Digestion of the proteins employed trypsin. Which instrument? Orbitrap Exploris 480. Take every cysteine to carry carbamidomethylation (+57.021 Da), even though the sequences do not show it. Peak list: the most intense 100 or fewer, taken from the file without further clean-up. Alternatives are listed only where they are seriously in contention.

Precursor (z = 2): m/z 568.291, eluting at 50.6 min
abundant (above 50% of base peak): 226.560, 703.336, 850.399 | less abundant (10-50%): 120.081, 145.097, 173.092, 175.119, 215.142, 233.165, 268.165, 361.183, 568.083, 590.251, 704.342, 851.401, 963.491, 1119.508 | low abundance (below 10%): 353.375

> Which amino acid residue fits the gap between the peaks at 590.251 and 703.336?
For a gap of 113.085, the match is leucine or isoleucine (L/I), with residue mass 113.084.

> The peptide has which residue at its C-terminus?
That is arginine (R).

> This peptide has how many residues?
10 residues in total.

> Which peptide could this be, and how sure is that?
- ATLFLNDGER - 99%

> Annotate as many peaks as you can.
y1 175.119
y3 361.183
y5 590.251
y6 703.336
y7 850.399
y8 963.491
b2 173.092
b3-H2O 268.165
a2 145.097
imm F 120.081
y6 M+1 704.342
y7 M+1 851.401